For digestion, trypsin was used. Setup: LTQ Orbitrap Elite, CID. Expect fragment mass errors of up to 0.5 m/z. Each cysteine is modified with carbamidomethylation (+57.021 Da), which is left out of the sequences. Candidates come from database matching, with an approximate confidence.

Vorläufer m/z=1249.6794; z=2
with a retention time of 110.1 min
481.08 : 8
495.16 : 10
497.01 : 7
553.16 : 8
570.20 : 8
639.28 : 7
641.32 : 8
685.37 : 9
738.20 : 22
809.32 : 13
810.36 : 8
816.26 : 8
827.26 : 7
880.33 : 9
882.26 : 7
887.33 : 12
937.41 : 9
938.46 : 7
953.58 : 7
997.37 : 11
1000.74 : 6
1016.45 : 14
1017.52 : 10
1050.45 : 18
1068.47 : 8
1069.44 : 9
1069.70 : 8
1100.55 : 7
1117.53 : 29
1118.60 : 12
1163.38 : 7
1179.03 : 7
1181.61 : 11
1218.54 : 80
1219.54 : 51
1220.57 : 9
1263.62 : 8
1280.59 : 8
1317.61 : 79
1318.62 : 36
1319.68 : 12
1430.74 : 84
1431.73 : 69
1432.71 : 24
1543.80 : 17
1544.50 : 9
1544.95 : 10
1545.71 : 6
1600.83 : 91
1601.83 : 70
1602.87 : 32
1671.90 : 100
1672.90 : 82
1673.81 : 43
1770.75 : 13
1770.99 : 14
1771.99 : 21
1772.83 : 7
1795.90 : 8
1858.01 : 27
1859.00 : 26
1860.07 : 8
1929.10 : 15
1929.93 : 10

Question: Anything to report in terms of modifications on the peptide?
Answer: No modifications to list.

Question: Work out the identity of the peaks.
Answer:
y6 685.37
y7 816.26
y8 887.33
y9 1016.45
y10 1117.53
y11 1218.54
y12 1317.61
y13 1430.74
y14 1543.80
y15 1600.83
y16 1671.90
y17 1770.99
y18 1858.01
y19 1929.10
y20(2+) 1000.74
y23(2+) 1179.03
b6 570.20
b7 641.32
b12 1068.47
b13 1181.61
b14 1280.59
y10-NH3 1100.55
b5-H2O 481.08
b6-NH3 553.16
b9-H2O 809.32
b10-H2O 880.33
b11-H2O 937.41
b12-H2O 1050.45
b14-NH3 1263.62
b19-H2O 1795.90
y9 isotope 1017.52
y10 isotope 1118.60
y11 isotope 1219.54
y12 isotope 1318.62
y13 isotope 1431.73
y15 isotope 1601.83
y16 isotope 1672.90
y18 isotope 1859.00
y19 isotope 1929.93

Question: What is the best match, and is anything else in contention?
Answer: AALQDAASVAGLLVTTEAMIAEKPK [high]